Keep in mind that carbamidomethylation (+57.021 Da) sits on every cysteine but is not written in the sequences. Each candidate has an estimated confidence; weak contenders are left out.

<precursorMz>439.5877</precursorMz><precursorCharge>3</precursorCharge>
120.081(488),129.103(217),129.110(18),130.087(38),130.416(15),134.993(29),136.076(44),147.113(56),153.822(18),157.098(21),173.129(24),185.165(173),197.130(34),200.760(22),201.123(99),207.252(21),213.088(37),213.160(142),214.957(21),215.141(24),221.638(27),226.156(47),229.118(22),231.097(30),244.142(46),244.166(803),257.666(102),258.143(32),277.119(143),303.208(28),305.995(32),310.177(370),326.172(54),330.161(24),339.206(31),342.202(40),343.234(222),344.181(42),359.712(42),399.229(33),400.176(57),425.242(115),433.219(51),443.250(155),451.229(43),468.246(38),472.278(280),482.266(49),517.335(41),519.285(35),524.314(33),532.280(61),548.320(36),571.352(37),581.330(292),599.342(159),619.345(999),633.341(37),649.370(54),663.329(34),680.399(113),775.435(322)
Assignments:
  147.113 y1 +K
  244.166 y2 +P
  343.234 y3 +V
  472.278 y4 +E
  619.345 y5 +F
  310.177 y5^2+
  359.712 y6^2+ +V
  775.435 y7 +G
  213.160 b2 +VL
  342.202 b3 +E
  443.250 b4 +T
  599.342 b6 +VG
  129.103 y1-18
  130.087 y1-17
  226.156 y2-18
  425.242 b4-18
  524.314 b5-18
  581.330 b6-18
  680.399 b7-18
  185.165 a2
  157.098 VG internal
  173.129 TV-28 internal
  197.130 VP internal
  201.123 TV internal
  213.088 ET-18 internal
  229.118 EV internal
  231.097 ET internal
  258.143 TVG internal
  277.119 FE internal
  326.172 EVP internal
  344.181 LET internal
  120.081 Imm-F
Potential peptides: {"VLETVGVFEVPK": "99%"}
Precursor error: +1.9 ppm; Matched intensity: 84%; Cleavages seen: 10 of 11; Taxon: Homo sapiens; Observed mass: 1315.741 Da; Residues whose order the peaks leave open: V1-L2

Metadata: The origin of the sample is Homo sapiens. Digestion of the proteins employed trypsin. The peptide ions were fragmented by HCD.